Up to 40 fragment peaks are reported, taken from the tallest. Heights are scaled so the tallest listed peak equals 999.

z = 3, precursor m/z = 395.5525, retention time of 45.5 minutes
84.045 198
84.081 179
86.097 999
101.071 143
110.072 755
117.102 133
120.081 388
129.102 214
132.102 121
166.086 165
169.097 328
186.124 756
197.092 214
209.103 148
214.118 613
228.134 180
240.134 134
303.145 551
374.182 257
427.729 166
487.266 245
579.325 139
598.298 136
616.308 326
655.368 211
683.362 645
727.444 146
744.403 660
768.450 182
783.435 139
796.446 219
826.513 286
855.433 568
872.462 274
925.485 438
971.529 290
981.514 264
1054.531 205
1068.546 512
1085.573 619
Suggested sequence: VNVQKELAHF
Probability: 0.99
Other possibilities: n/a
Mods: none
Elemental formula: C54H85N15O15
Precursor error: +0.6 ppm
Explained intensity: 71%
Cleavages seen: 9 of 9
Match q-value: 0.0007
Protein: Ribosomal biogenesis factor (RBIS, Q8N0T1)
Residues whose order the peaks leave open: none
What each peak is: 166.086 (y1 +F) | 303.145 (y2 +H) | 374.182 (y3 +A) | 487.266 (y4 +L) | 616.308 (y5 +E) | 744.403 (y6 +K) | 872.462 (y7 +Q) | 971.529 (y8 +V) | 1085.573 (y9 +N) | 214.118 (b2 +VN) | 598.298 (y5-H2O) | 855.433 (y7-NH3) | 427.729 (y7-H2O++) | 1068.546 (y9-NH3) | 197.092 (b2-NH3) | 186.124 (a2) | 209.103 (int(AH)) | 228.134 (int(VQ)) | 84.045 (imm. E-H2O) | 84.081 (imm. K-NH3) | 86.097 (imm. L/I) | 101.071 (imm. Q) | 110.072 (imm. H) | 120.081 (imm. F)

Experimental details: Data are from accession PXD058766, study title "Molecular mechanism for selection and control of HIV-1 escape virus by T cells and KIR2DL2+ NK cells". The study covers Homo sapiens and Human immunodeficiency virus 1. Experimental condition: strain: CD4.221-C*12:02; material: B lymphoblastoid cells; treatment: HIV-1 NL4-3 PolV472A infection; genotype: virus Pol V472A mutant; time: 3 days post infection; extract: HLA class I peptides (W6/32 immunoprecipitation); fraction: even fraction pool. These peptides were analyzed without prior protease digestion. Instrument of acquisition: Q Exactive HF.